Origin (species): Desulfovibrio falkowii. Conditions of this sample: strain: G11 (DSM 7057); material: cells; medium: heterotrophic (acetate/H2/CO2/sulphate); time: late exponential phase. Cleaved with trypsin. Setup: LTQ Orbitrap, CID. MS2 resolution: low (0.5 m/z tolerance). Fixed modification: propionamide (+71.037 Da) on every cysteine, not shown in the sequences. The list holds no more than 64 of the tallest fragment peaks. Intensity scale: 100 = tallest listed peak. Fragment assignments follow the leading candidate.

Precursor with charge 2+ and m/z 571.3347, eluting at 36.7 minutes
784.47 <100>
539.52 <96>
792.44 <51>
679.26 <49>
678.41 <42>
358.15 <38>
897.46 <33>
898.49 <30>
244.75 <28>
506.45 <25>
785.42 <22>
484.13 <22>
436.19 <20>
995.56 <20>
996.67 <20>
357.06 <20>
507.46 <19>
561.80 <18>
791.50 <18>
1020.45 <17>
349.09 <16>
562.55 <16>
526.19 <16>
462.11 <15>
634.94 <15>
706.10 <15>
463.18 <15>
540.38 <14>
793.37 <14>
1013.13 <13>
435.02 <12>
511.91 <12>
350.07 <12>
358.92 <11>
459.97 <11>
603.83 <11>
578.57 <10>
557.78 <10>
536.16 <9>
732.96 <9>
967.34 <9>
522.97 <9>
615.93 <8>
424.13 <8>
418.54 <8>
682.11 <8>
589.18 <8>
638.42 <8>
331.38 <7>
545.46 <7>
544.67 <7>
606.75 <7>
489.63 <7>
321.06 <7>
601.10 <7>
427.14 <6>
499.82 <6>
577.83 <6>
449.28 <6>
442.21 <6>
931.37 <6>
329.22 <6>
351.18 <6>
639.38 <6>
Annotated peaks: y(3) (331.38) | y(7) (784.47) | y(8) (897.46) | y(8)++ (449.28) | y(9)++ (522.97) | b(3) (358.15) | b(9) (995.56) | y(4)-H2O (442.21) | a(4) (427.14) | prec-H2O++ (562.55) | y(7) 13C (785.42)
Peptide call: PM[Oxidation]IPVKEAIK [near certain]
Modifications: oxidation on M2
Chemical formula: C52H92N12O14S
Calculated mass: 1140.6577 Da
Precursor mass error: -2.5 ppm
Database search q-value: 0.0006
Species: Desulfovibrio falkowii
Order not fixed by the main ion series: P4-E7, A8-I9